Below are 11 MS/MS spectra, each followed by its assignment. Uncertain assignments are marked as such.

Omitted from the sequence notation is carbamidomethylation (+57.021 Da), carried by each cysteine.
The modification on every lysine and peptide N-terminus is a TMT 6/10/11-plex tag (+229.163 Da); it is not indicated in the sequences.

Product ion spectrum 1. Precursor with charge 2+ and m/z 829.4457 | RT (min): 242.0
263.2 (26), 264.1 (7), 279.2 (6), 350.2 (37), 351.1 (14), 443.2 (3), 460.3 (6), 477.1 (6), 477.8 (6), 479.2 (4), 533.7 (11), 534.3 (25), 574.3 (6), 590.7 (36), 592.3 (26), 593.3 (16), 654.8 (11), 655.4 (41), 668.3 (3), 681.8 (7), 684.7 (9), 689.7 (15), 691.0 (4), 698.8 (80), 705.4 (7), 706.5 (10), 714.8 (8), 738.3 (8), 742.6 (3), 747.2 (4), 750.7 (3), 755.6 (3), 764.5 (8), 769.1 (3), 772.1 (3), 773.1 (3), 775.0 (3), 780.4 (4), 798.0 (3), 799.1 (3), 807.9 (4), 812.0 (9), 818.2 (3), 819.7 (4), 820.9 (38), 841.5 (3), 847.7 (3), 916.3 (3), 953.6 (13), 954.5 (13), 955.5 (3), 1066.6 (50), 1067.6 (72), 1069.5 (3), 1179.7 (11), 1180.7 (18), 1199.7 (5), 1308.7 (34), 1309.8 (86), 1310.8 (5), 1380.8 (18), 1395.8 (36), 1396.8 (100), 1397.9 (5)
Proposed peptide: ETPPDALILESPF
P(correct): 99%
Also possible: -
Peaks accounted for:
mz,ion
1066.6,b8
820.9,parent-H2O++
350.2,y3
1395.8,b11
1308.7,b10
592.3,y5
263.2,y2
1180.7,y11-H2O
953.6,b7
1179.7,b9
705.4,y6
460.3,b2
574.3,y5-H2O
479.2,y4

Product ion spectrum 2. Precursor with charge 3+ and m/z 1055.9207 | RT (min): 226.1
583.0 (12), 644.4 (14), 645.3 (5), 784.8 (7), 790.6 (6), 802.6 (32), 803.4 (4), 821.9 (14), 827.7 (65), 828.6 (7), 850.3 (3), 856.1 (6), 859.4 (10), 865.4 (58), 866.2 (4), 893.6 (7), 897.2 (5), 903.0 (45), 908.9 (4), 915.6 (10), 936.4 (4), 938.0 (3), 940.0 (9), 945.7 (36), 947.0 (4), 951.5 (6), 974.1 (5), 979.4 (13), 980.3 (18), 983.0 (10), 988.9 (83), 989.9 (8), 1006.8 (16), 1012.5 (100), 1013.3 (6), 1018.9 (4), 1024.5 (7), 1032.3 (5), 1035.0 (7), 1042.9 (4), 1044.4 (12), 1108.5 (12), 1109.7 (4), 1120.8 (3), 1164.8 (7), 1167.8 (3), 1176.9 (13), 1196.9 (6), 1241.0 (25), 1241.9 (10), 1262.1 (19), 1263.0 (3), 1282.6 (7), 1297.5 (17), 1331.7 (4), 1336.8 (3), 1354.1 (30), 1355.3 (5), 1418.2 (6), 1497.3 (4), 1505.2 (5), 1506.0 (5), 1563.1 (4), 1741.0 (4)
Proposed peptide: SIVDYKPNLDLLEQQHQLIQEAL
P(correct): 99%
Also possible: -
Peaks accounted for:
mz,ion
1012.5,b22+++
988.9,b21+++
827.7,b17+++
865.4,b18+++
903.0,b19+++
945.7,b20+++
802.6,b10++
1354.1,b19++
1241.0,b17++
1262.1,y19++
980.3,b13++
1297.5,b18++
644.4,b4
1176.9,b16++
1108.5,b15++
583.0,b6++
1044.4,b14++
859.4,b11++
915.6,b12++
1164.8,b6
951.5,y8
645.3,b4 isotope
1336.8,y11

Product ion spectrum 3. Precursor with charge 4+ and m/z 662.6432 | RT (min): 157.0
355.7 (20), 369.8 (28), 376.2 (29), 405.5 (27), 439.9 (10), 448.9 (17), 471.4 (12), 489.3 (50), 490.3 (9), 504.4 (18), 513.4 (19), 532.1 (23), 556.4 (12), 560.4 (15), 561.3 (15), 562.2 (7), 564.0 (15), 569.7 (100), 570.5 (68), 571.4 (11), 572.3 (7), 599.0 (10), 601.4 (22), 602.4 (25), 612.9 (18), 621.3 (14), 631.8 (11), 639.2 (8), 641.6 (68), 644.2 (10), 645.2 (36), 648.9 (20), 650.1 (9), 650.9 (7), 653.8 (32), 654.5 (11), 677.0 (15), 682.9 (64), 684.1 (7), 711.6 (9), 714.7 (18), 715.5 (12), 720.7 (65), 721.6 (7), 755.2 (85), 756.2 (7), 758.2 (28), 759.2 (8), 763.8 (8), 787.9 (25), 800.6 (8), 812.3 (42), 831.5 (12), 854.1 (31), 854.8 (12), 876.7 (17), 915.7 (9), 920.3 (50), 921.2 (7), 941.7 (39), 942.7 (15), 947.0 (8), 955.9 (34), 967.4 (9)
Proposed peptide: AGWGHASENPKLPELLLK
P(correct): 99%
Also possible: -
Peaks accounted for:
mz,ion
755.2,y9++
720.7,b16+++
682.9,b15+++
489.3,y2
920.3,y12++
812.3,y10++
941.7,y6
645.2,b14+++
955.9,y13++
854.1,b12++
376.2,y1
369.8,b5++
602.4,y3
601.4,b4
513.4,b8++
876.7,y11++
448.9,b7++
942.7,y6 isotope
715.5,y4
490.3,y2 isotope

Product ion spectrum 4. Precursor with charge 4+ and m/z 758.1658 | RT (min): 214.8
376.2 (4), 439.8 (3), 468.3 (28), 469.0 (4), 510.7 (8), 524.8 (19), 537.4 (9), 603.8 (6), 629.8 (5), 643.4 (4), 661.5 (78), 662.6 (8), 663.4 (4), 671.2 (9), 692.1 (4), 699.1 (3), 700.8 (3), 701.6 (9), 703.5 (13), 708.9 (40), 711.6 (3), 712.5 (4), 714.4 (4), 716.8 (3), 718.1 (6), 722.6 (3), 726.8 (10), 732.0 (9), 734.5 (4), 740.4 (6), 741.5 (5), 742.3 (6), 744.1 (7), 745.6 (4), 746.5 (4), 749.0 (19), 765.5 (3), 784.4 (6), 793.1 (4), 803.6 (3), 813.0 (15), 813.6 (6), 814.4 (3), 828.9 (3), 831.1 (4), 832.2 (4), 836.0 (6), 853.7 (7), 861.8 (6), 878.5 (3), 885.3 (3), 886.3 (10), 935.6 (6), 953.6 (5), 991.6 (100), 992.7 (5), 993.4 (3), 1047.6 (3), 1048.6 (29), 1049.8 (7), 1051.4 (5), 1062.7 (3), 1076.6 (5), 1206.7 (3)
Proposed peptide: HGIPMIGIPLFGDQPDNIAHMVAK
P(correct): 99%
Also possible: -
Peaks accounted for:
mz,ion
991.6,y16++
661.5,y16+++
1048.6,b8
468.3,b7++
524.8,b8++
813.0,y13++
703.5,b11++
726.8,y11++
886.3,y14++
732.0,b12++
537.4,b3
1049.8,b8 isotope
935.6,b7
784.4,y12++
1076.6,y18++
376.2,y1
765.5,b5
878.5,b6

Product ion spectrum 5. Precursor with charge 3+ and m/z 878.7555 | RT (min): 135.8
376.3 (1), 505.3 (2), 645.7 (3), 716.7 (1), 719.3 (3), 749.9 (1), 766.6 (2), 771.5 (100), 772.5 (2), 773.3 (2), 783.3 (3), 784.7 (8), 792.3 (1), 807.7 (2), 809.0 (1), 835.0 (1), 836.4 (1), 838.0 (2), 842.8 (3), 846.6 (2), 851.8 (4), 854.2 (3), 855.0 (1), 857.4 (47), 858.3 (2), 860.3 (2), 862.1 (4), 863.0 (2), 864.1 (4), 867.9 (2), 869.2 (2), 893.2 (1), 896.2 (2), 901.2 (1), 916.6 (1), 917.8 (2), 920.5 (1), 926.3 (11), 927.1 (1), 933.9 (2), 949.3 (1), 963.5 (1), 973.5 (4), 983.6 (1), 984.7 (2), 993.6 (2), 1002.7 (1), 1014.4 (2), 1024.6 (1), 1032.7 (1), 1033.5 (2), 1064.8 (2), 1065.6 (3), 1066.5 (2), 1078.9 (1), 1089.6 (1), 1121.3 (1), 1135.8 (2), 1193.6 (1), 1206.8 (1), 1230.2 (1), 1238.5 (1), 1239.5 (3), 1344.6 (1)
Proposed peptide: YAM[Oxidation]GDAPDYDRSQWLN[Deamidated]EK
P(correct): 75%
Also possible: -
Peaks accounted for:
mz,ion
926.3,y13++
1065.6,b16++
854.2,b6
783.3,b5

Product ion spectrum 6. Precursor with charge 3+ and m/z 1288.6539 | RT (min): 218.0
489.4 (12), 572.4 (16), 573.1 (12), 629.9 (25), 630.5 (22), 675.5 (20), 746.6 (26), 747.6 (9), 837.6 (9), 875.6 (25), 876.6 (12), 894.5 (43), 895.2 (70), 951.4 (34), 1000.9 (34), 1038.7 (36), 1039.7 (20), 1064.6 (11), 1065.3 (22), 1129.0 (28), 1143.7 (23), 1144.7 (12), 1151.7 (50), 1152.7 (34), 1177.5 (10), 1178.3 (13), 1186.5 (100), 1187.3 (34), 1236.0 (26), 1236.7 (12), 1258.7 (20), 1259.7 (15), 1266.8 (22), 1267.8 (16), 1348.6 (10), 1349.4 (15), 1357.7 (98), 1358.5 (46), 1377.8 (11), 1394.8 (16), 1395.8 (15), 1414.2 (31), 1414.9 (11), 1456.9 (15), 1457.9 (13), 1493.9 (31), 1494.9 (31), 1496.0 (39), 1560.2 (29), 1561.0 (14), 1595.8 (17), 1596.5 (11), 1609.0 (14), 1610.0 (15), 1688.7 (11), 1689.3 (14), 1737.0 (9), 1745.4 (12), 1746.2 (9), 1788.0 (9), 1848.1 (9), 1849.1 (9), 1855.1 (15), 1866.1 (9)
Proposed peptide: LQGTRENDDVVSEDLVQQDVQDLYEAGELK
P(correct): 99%
Also possible: -
Peaks accounted for:
mz,ion
1186.5,b19++
1151.7,y8
894.5,b14++
1038.7,y7
1000.9,b16++
1152.7,y8 isotope
951.4,b15++
1493.9,y11
1494.9,y11 isotope
1560.2,b25++
1129.0,b18++
1236.0,b20++
746.6,y5
875.6,y6
629.9,b9++
1143.7,b8
1266.8,y9
1039.7,y7 isotope
1258.7,b9
675.5,y4
572.4,b8++
1394.8,y10
1267.8,y9 isotope
1610.0,y12 isotope
1456.9,b11
1259.7,b9 isotope
1395.8,y10 isotope
1609.0,y12
1457.9,b11 isotope
1144.7,b8 isotope
489.4,y2
876.6,y6 isotope
1688.7,b28++ or y28-H2O++
1064.6,b17++
1377.8,y10-NH3
1848.1,y14-NH3
747.6,y5 isotope
1788.0,b14
1849.1,y14-NH3 isotope
1737.0,y13

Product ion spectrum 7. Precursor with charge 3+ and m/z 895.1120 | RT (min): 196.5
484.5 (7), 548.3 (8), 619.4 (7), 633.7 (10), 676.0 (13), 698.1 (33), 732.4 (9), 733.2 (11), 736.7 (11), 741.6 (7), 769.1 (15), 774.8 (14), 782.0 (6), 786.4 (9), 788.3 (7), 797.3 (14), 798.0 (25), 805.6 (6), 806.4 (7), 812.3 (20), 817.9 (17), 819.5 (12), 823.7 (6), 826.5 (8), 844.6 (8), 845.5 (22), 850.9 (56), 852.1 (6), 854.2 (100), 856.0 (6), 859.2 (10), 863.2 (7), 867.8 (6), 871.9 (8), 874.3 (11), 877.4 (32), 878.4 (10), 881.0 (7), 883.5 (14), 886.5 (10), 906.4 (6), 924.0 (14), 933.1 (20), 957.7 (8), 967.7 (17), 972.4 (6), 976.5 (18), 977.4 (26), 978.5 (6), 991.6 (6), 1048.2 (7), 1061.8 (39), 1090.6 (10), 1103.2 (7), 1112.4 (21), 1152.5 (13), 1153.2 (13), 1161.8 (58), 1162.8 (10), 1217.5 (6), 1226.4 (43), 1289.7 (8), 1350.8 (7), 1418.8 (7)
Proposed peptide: NHEEEVQGLEAQIASSGLTVEVD
P(correct): 99%
Also possible: -
Peaks accounted for:
mz,ion
854.2,b13++
1161.8,b20++
1226.4,b21++
1061.8,b18++
698.1,b10++
977.4,y10
1112.4,b19++
933.1,b15++
976.5,b16++
967.7,b16-H2O++ or b6
924.0,b15-H2O++
797.3,b12++
1152.5,b8
819.5,y8
733.2,b11++
633.7,b9++
1090.6,y11
732.4,y7
1289.7,y13
548.3,b7++
484.5,b6++
1418.8,y14
1103.2,b19-H2O++
978.5,y10 isotope
906.4,y9

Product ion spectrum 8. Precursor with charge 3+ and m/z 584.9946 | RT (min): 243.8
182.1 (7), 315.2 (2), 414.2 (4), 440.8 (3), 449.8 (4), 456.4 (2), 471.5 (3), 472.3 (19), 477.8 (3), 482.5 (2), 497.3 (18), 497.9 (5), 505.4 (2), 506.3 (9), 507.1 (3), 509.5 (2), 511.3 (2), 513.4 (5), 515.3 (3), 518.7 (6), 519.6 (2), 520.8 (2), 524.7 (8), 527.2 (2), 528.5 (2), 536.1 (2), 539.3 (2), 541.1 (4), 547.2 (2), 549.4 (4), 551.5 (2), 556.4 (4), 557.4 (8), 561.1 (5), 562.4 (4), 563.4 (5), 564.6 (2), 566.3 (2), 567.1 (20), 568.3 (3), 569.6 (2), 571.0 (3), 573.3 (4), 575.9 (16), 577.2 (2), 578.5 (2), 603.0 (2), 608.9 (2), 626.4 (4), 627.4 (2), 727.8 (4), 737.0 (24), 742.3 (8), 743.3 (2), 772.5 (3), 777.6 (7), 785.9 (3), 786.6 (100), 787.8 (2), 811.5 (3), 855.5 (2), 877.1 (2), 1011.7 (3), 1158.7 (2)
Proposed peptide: IAVIGQSLFGQEVY
P(correct): 90%
Also possible: -
Peaks accounted for:
mz,ion
786.6,b13++
737.0,b12++
497.3,b8-H2O++
506.3,b8++
742.3,y6
182.1,y1
513.4,b3
626.4,b4
449.8,b7++
414.2,b2
811.5,b6
1011.7,b8
1158.7,b9
743.3,y6 isotope
855.5,y7
627.4,b4 isotope

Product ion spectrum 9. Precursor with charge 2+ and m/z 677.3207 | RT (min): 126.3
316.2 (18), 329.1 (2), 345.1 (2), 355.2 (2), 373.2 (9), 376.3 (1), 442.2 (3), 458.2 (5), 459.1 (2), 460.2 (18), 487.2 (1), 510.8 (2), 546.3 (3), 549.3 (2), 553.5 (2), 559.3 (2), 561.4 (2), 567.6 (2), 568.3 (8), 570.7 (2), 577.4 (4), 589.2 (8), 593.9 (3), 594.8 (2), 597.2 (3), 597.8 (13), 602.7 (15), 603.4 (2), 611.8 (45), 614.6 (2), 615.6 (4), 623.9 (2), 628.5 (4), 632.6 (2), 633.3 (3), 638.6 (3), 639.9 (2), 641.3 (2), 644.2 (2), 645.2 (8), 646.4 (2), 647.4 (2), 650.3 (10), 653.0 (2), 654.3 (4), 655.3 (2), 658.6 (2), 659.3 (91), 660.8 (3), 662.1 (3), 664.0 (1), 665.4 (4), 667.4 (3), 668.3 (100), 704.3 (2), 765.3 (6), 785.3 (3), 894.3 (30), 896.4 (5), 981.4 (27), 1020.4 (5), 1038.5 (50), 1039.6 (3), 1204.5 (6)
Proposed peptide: QEYDESGPSI
P(correct): 99%
Also possible: -
Peaks accounted for:
mz,ion
668.3,parent-H2O++
1038.5,b7
894.3,b5
981.4,b6
316.2,y3
460.2,y5
650.3,b3
373.2,y4
589.2,y6
1204.5,b9-H2O
765.3,b4
1020.4,b7-H2O
442.2,y5-H2O
1039.6,b7 isotope
633.3,b3-NH3
704.3,y7

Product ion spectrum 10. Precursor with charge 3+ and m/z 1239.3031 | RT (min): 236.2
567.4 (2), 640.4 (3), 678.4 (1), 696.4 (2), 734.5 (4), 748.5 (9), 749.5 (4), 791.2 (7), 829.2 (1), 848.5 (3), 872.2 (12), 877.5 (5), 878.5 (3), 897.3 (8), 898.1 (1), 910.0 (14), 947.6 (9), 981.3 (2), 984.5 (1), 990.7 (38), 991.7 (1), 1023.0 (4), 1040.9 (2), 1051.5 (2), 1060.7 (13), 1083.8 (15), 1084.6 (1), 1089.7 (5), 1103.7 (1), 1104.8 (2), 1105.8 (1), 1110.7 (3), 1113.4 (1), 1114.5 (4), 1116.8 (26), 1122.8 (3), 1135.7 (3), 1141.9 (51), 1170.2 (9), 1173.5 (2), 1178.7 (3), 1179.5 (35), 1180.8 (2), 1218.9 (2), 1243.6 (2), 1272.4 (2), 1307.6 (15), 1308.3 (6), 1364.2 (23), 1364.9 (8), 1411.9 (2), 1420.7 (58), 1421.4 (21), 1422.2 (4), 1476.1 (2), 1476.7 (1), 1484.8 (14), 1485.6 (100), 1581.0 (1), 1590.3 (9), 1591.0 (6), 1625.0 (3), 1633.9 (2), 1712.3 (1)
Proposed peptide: HSADFCYKLPDSVTFEEGALIEPLSVGIY
P(correct): 99%
Also possible: -
Peaks accounted for:
mz,ion
990.7,y9
1364.2,b20++
1307.6,b19++
1484.8,b22++
872.2,b19+++
947.6,b6
748.5,y7
897.3,b11++
791.2,b9++
877.5,y8
1114.5,b15++
749.5,y7 isotope
734.5,b8++
878.5,y8 isotope
1110.7,b7
640.4,b4
1178.7,b16++
991.7,y9 isotope

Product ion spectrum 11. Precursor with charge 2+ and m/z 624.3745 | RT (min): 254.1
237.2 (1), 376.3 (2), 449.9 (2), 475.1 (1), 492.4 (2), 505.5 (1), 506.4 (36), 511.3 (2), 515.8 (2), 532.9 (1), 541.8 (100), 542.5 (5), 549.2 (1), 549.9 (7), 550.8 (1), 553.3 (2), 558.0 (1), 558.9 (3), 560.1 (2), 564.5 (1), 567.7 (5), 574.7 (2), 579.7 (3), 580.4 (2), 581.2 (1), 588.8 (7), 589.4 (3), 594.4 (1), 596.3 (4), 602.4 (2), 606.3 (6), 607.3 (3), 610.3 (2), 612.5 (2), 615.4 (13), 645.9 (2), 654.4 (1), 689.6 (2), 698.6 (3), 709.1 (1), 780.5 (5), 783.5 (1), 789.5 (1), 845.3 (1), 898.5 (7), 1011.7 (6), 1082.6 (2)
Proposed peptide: VVLLEDLAF
P(correct): 99%
Also possible: -
Peaks accounted for:
mz,ion
615.4,parent-H2O++
898.5,b6
1011.7,b7
1082.6,b8

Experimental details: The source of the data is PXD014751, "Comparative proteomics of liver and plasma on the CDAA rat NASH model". The sample was sourced from Rattus norvegicus. Sample conditions: strain: Han Wistar (RjHan:WI); time: 12 weeks on diet; diet: CDAA and CSAA animals mixed in one TMT plex. Proteins were digested with trypsin. The instrument was Orbitrap Fusion Lumos, and the fragmentation method was CID. Fragment tolerance: 0.5 m/z.